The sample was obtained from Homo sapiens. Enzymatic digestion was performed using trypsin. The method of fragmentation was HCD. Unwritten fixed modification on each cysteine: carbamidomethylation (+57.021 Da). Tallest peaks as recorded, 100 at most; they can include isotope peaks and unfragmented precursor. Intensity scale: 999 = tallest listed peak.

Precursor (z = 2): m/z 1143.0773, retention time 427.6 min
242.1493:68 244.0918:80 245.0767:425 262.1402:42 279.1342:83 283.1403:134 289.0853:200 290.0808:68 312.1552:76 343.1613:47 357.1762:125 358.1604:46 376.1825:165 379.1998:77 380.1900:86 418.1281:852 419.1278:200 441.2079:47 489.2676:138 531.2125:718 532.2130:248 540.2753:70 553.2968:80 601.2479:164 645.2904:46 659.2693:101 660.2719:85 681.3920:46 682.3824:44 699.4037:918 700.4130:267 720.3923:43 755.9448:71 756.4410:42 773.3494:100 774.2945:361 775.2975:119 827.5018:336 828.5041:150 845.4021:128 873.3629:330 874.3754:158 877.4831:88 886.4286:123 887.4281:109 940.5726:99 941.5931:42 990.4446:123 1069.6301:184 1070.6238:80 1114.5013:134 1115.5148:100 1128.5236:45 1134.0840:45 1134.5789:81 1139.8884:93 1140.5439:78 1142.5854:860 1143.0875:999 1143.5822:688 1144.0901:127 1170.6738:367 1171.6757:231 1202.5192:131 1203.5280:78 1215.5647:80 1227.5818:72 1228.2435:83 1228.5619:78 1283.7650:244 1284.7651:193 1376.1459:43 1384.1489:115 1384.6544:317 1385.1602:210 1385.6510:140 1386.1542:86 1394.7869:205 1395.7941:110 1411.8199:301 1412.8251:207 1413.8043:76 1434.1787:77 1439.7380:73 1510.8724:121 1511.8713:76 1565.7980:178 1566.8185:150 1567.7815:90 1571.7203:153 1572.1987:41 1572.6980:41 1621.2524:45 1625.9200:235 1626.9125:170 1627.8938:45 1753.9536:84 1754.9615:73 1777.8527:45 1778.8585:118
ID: [Carbamyl]-MDELQDVQLTEIKPLLNDK (probable)
Formula: C98H165N25O35S | Theoretical neutral mass: 2284.1621 Da | Precursor error: -9.6 ppm | Intensity explained: 45% | Cleavages seen: 14 of 18 | Source protein: Protein NDRG3 (NDRG3, Q9UGV2) | Location: 1-19 | Measured neutral mass: 2284.140 Da | Residues whose order the peaks leave open: M1-D2, E3-L4, P14-L15, D18-K19
Interpreted peaks:
262.1402,y2
376.1825,y3
489.2676,y4
699.4037,y6
827.5018,y7
940.5726,y8
1069.6301,y9
1170.6738,y10
1283.7650,y11
1411.8199,y12
1510.8724,y13
755.9448,y13++
1625.9200,y14
1753.9536,y15
877.4831,y15++
290.0808,b2
681.3920,y6-H2O
682.3824,y6-NH3
1394.7869,y12-NH3
1134.0840,parent-H2O++
1134.5789,parent-NH3++
1143.0875,parent++
343.1613,int QDV
357.1762,int LQD
358.1604,int DEL
553.2968,int PLLND
700.4130,y6 M+1
756.4410,y13++ M+1
828.5041,y7 M+1
1143.5822,parent++ M+1
1144.0901,parent++ M+2
1171.6757,y10 M+1
1284.7651,y11 M+1
1395.7941,y12-NH3 M+1
1412.8251,y12 M+1
1511.8713,y13 M+1
1626.9125,y14 M+1
1754.9615,y15 M+1